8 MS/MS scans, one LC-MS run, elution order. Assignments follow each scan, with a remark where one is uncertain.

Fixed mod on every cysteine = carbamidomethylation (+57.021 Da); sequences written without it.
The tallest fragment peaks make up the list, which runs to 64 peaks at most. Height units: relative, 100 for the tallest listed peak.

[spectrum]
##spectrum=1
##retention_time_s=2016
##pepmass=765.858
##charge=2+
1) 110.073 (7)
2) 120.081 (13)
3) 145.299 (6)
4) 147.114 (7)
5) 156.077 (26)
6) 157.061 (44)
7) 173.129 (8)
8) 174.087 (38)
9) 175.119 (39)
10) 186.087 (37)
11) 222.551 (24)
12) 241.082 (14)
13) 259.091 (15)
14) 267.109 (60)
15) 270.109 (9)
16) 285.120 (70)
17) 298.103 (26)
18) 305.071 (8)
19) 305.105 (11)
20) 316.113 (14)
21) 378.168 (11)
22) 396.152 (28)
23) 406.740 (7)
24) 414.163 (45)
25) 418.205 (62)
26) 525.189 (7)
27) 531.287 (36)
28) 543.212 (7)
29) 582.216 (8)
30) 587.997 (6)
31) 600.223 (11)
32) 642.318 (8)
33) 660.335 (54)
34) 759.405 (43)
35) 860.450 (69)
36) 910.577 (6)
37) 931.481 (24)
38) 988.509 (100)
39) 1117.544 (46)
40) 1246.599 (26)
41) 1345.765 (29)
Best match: [Formyl]-AGQEEGATVEIGGER, fair, 75%; none of these, speculative, 25%
Assignments: y10 = 988.509, b3 = 285.120, y8 = 860.450, y4 = 418.205, b3-H2O = 267.109, y6 = 660.335, y11 = 1117.544, b4 = 414.163, b2 = 157.061, y7 = 759.405, y1 = 175.119, internal GQ = 186.087, y5 = 531.287, b4-H2O = 396.152, internal EEG-H2O = 298.103, y12 = 1246.599, y9 = 931.481, internal EE = 259.091, internal EE-H2O = 241.082, internal EEG = 316.113, b6 = 600.223, b6-H2O = 582.216, y6-H2O = 642.318, b5-H2O = 525.189, b5 = 543.212

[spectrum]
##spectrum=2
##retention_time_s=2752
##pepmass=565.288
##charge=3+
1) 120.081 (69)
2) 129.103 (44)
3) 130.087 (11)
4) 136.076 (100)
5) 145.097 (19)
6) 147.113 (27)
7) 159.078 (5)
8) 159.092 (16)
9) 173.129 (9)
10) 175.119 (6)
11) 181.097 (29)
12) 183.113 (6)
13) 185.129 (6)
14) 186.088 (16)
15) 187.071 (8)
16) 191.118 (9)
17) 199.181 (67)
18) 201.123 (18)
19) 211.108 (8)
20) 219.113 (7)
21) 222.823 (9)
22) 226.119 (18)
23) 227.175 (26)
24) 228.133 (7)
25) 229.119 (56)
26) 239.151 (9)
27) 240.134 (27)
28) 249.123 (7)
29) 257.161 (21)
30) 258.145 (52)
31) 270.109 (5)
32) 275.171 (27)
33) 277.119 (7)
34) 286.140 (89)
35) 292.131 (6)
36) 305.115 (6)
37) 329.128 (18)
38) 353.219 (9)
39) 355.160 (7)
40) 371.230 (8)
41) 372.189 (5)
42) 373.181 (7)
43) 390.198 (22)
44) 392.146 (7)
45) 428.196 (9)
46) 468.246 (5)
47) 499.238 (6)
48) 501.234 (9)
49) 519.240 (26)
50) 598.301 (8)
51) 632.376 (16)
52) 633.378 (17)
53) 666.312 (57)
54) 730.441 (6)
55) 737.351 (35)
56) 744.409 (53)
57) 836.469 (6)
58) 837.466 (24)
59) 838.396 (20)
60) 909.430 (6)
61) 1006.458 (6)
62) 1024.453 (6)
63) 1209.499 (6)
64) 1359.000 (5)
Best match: ILGSLNADATAFEDQK picked at isotope +1, good, 95%
Assignments: F immonium = 120.081, a2 = 199.181, y5 = 666.312, y2-NH3 = 258.145, y1-H2O = 129.103, y6 = 737.351, y2 = 275.171, y1 = 147.113, y4 = 519.240, b2 = 227.175, y3 = 390.198, y2-H2O = 257.161, y7 = 838.396, y1-NH3 = 130.087, b4-H2O = 353.219, y4-H2O = 501.234, b4 = 371.230, internal FED = 392.146, y9 = 1024.453, y9-H2O = 1006.458, y8 = 909.430, y3-H2O = 372.189

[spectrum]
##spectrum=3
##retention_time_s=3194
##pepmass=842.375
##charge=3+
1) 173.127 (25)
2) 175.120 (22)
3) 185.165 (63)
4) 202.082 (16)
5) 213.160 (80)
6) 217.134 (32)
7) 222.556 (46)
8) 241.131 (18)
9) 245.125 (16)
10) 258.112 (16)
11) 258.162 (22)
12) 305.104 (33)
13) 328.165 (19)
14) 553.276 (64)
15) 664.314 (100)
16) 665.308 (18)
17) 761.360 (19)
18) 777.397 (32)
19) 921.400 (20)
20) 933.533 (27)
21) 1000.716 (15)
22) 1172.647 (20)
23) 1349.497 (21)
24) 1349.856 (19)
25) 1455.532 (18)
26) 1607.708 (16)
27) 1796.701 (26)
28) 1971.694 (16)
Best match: IVAPFTVSCGTCFYCAHGFSSR picked at isotope +1, good, 90%
Assignments: b2 = 213.160, y5 = 553.276, a2 = 185.165, y15 = 1796.701, y1 = 175.120, y8 = 921.400, y2-NH3 = 245.125

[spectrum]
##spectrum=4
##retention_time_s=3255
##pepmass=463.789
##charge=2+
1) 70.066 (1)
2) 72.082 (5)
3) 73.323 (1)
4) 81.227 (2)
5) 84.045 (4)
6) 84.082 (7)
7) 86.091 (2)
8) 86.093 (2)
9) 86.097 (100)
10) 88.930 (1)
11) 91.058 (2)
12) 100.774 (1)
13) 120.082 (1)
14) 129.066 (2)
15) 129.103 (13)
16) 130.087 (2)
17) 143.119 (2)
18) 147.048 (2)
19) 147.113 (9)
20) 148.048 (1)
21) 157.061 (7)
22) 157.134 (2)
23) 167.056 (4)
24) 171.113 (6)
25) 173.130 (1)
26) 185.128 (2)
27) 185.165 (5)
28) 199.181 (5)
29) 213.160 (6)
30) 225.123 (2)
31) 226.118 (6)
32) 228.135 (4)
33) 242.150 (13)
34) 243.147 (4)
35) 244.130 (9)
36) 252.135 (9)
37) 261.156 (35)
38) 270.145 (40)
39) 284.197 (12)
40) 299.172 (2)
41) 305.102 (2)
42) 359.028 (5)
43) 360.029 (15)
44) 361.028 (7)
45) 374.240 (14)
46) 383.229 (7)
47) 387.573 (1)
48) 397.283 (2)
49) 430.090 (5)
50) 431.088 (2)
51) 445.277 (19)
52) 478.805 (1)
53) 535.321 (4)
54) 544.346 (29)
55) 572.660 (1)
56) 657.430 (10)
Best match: [Formyl]-QLIVAINK, good, 90%
Assignments: L/I immonium = 86.097, b2 = 270.145, y2 = 261.156, y5 = 544.346, y4 = 445.277, y3 = 374.240, y1-H2O = 129.103, a2 = 242.150, internal IVA = 284.197, y6 = 657.430, y1 = 147.113, y2-NH3 = 244.130, b2-H2O = 252.135, K-NH3 immonium = 84.082, b1 = 157.061, b3 = 383.229, internal IV = 213.160, internal VA = 171.113, internal IV-CO = 185.165, V immonium = 72.082, internal IN = 228.135, b5-H2O = 535.321, Q-NH3 immonium = 84.045, y2-H2O = 243.147, internal AI-CO = 157.134, y1-NH3 = 130.087, a1 = 129.066, internal AI = 185.128, internal AIN = 299.172, internal VA-CO = 143.119, internal LIVA = 397.283

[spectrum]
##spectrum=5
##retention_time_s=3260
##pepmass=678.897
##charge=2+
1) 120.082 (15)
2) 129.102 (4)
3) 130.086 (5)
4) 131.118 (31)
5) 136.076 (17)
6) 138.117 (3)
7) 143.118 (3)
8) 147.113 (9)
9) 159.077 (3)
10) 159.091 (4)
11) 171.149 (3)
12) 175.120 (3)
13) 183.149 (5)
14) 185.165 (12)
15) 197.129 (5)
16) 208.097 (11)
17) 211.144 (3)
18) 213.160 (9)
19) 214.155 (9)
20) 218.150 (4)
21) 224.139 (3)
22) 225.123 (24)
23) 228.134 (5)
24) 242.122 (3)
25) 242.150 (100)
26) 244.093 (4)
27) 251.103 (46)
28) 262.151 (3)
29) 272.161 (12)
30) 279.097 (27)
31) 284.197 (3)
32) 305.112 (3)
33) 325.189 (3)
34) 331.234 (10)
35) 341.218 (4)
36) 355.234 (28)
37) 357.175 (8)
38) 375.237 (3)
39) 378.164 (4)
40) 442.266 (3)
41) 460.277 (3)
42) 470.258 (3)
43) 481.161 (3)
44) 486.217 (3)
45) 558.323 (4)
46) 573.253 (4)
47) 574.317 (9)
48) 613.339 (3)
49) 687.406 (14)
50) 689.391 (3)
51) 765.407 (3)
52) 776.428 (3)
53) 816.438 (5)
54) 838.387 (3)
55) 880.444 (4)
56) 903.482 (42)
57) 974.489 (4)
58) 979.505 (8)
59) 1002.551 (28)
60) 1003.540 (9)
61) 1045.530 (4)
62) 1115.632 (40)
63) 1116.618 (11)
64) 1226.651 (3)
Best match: IQLVSELNELAK, firm, 99%
Assignments: b2 = 242.150, y8 = 903.482, y10 = 1115.632, b3 = 355.234, y9 = 1002.551, b2-NH3 = 225.123, y6 = 687.406, internal LV-CO = 185.165, y3 = 331.234, y5 = 574.317, internal LV = 213.160, a2 = 214.155, y1 = 147.113, internal ELN = 357.175, y1-NH3 = 130.086, internal LN = 228.134, y1-H2O = 129.102, internal QLV = 341.218, y10++ = 558.323, y2 = 218.150, internal NE = 244.093, b2-H2O = 224.139, internal LNEL = 470.258, y4-H2O = 442.266, y11-H2O++ = 613.339, internal ELNE = 486.217, y4 = 460.277

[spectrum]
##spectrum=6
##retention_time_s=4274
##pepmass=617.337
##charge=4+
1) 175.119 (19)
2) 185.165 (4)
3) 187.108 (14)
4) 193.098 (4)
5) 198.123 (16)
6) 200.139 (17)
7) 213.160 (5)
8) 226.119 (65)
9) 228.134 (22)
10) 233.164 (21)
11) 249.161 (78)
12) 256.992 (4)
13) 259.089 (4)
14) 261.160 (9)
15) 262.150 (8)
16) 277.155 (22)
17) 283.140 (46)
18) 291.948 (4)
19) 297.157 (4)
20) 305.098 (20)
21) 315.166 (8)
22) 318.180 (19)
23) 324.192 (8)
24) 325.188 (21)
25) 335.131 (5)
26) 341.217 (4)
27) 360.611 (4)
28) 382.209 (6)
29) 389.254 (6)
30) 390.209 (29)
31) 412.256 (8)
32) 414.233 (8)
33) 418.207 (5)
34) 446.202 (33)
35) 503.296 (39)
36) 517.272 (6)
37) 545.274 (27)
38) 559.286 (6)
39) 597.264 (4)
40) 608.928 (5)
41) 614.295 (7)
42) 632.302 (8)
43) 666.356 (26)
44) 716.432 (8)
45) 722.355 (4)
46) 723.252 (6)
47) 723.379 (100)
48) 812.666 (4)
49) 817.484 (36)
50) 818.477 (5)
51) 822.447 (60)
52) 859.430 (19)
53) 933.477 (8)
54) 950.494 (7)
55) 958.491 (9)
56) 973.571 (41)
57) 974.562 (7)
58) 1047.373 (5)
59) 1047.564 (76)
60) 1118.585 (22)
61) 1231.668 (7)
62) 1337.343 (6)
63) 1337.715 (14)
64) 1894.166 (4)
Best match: YLPGQYVSVQVLAPQVGYLQSR picked at isotope +1, good, 95%
Assignments: y6 = 723.379, a2 = 249.161, y9 = 1047.564, internal PQ = 226.119, y7 = 822.447, internal PGQ = 283.140, y4 = 503.296, internal PGQY = 446.202, y3 = 390.209, internal PGQYV = 545.274, y5 = 666.356, internal VQ = 228.134, y10 = 1118.585, b2 = 277.155, internal PQV = 325.188, y1 = 175.119, internal VQ-CO = 200.139, internal PQ-CO = 198.123, internal VS = 187.108, internal PGQYVS = 632.302, internal VSVQ = 414.233, internal QVLA = 412.256, y2 = 262.150, internal SVQ = 315.166, y8-NH3 = 933.477, y11 = 1231.668, y8 = 950.494, b5 = 559.286, internal PQVG = 382.209, internal VL = 213.160, internal QVL = 341.217, b6 = 722.355, internal VL-CO = 185.165, internal APQ = 297.157

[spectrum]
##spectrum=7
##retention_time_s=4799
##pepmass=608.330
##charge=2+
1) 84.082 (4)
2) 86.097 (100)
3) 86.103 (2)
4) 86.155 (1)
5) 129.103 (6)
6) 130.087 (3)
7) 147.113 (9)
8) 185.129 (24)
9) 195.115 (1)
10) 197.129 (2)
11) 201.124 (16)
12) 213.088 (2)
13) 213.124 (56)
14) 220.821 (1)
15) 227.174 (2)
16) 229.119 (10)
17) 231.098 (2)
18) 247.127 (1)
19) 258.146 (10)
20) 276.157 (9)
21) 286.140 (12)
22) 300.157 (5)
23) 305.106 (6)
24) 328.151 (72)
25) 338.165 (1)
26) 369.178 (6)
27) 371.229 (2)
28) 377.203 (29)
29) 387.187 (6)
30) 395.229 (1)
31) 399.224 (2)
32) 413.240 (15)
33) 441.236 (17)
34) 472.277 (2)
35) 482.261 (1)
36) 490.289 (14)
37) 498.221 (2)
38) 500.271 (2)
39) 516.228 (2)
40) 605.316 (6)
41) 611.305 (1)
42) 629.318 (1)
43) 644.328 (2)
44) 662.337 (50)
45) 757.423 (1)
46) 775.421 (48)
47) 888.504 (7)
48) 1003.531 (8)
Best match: [Formyl]-AIDILGDITEK, good, 90%
Assignments: L/I immonium = 86.097, b3 = 328.151, b2 = 213.124, y6 = 662.337, y7 = 775.421, y3 = 377.203, a2 = 185.129, b4 = 441.236, internal ID-CO = 201.124, a4 = 413.240, y4 = 490.289, internal LGD = 286.140, internal ID = 229.119, y2-H2O = 258.146, y2 = 276.157, y1 = 147.113, y9 = 1003.531, y8 = 888.504, internal GDIT = 387.187, y1-H2O = 129.103, y5 = 605.316, a3 = 300.157, K-NH3 immonium = 84.082, y1-NH3 = 130.087, internal DILG = 399.224, internal TE-H2O = 213.088, internal TE = 231.098, y6-H2O = 644.328, y4-H2O = 472.277, internal IL = 227.174, b2-H2O = 195.115

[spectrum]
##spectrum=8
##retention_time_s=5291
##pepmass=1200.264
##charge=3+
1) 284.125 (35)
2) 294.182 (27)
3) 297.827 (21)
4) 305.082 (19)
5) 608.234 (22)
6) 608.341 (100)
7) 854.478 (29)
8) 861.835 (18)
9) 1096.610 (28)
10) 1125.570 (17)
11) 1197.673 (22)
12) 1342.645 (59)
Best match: LPVVNFAAGGVATPADAALMM[Oxidation]ELGCDGVFVGSGIFK picked at isotope +1, speculative, 30%; LPVVNFAAGGVATPADAALM[Oxidation]MELGCDGVFVGSGIFK picked at isotope +1, speculative, 30%; none of these, tentative, 40%
Assignments, taking the likeliest candidate: y6 = 608.341, y13 = 1342.645, internal PAD = 284.125, y8 = 854.478, b12 = 1096.610, y2 = 294.182, b13 = 1197.673

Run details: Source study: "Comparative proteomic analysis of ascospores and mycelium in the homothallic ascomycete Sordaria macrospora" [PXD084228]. The biological material was derived from Sordaria macrospora. The study compares the proteomes of wild-type Sordaria macrospora sexual spores (ascospores) and vegetative mycelium to understand spore stress resistance. Three biological replicates per stage were analysed by label-free quantitative LC-MS after gel fractionation of each sample. Experimental condition: genotype: wild type; medium: SWG medium. Digestion of the proteins employed trypsin. Instrument = Q Exactive HF; fragmentation = HCD.